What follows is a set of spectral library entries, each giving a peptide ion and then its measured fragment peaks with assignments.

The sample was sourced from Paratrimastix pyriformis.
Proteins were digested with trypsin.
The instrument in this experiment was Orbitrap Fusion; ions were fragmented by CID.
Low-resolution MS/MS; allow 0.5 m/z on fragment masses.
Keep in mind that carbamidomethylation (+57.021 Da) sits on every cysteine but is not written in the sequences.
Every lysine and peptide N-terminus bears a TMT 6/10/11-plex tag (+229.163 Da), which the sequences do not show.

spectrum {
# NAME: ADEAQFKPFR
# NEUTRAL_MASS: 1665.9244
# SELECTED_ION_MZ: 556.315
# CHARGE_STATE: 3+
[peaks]
957.64 = 3
956.60 = 5
954.40 = 3
923.63 = 2 y5
881.52 = 3
855.46 = 4
811.54 = 2
810.52 = 2
770.48 = 3
767.40 = 3
759.38 = 3
756.63 = 100
755.50 = 77
748.04 = 13
746.95 = 26 b9^2+
746.20 = 4
744.49 = 9 b5
732.98 = 15
719.48 = 13
683.78 = 10 y9^2+
656.53 = 2
635.44 = 5
633.55 = 3
626.37 = 67 y8^2+
624.87 = 76 b7^2+
622.12 = 4
617.46 = 6
616.32 = 10 b4
612.03 = 3
610.82 = 11
561.95 = 4 y7^2+
550.42 = 14 precursor-H2O^3+
547.29 = 13
546.29 = 4 b3 isotope
545.24 = 23 b3
544.30 = 3
542.44 = 4
538.70 = 3
535.47 = 3
527.02 = 2
526.16 = 4
523.96 = 2
517.31 = 5
499.34 = 3
490.47 = 4
486.27 = 2
485.23 = 2
475.64 = 3
462.47 = 5 y5^2+
448.18 = 2
420.24 = 3 y3 isotope
419.28 = 14 y3
416.28 = 33 b2
415.24 = 3
414.37 = 3
402.25 = 13 y3-NH3
376.26 = 4
313.66 = 3
301.29 = 5 b1
257.14 = 2
245.24 = 4
230.20 = 10
217.21 = 4
175.14 = 6 y1
}
Probability correct: 99%

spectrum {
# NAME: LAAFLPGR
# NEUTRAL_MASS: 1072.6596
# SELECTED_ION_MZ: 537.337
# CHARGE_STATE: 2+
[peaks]
919.56 = 27
918.45 = 38
917.43 = 15
916.59 = 17
915.61 = 13
899.64 = 14 b7
894.43 = 4
845.43 = 3
844.47 = 18
746.48 = 6 b5 isotope
745.48 = 100 b5
731.45 = 78 y7
717.49 = 8 a5
660.37 = 23 y6
633.46 = 2 b4 isotope
632.37 = 57 b4
631.27 = 2
615.26 = 2
605.96 = 2
604.36 = 4
603.36 = 5
589.25 = 18 y5
568.94 = 8
561.35 = 2
560.34 = 5
548.27 = 2
528.40 = 29 precursor-H2O^2+
526.37 = 2
524.95 = 3
521.25 = 2
519.56 = 5
516.60 = 5
515.77 = 4
514.29 = 5
508.87 = 2
504.44 = 10
493.51 = 3
491.05 = 2
488.76 = 3
485.30 = 24 b3
474.42 = 6
473.31 = 9
457.09 = 4
453.14 = 3
442.31 = 6 y4
441.36 = 2
416.09 = 3
414.38 = 24 b2
386.40 = 3 a2
382.40 = 2
376.29 = 3
343.37 = 39 b1
329.32 = 24 y3
315.36 = 16 a1
312.27 = 41
269.20 = 8
237.79 = 3
237.19 = 3
230.28 = 29
215.09 = 5 y2-NH3
186.15 = 2
175.11 = 11 y1
172.24 = 5
158.10 = 4 y1-NH3
}
Probability correct: 99%

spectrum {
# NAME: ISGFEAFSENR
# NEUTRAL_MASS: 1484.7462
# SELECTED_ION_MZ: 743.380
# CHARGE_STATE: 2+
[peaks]
1331.76 = 36
1330.74 = 50
1329.77 = 28
1328.71 = 44
1327.71 = 33
1311.84 = 22 b10
1256.71 = 20
1197.72 = 58 b9
1179.76 = 15
1144.48 = 10 y10 isotope
1143.64 = 100 y10
1110.56 = 12
1068.69 = 16 b8
1056.50 = 25 y9
999.71 = 12
981.59 = 38 b7
924.39 = 10
923.29 = 14
852.42 = 15 y7
834.50 = 44 b6
781.09 = 26
777.41 = 15
763.39 = 43 b5
738.29 = 10
737.32 = 16
735.25 = 68
734.40 = 92 precursor-H2O^2+
731.30 = 12
728.53 = 12
725.54 = 58
723.36 = 64 y6
721.46 = 12
715.44 = 13
714.43 = 11
713.43 = 21
711.58 = 19
710.87 = 13
709.34 = 13
706.33 = 10 y6-NH3
705.42 = 10 y6-H2O
698.16 = 10
693.12 = 12
688.93 = 12
679.89 = 32
667.28 = 17
652.25 = 18 y5
638.28 = 13
634.22 = 20
630.34 = 23
629.45 = 13
565.00 = 29
563.47 = 11
562.38 = 14
537.62 = 21
505.31 = 10 y4
504.18 = 14
487.22 = 11 b3 or y4-H2O
430.35 = 15 b2
376.33 = 26
343.26 = 32 b1
315.26 = 17 a1
289.25 = 38 y2
272.25 = 12 y2-NH3
230.25 = 32
}
Probability correct: 99%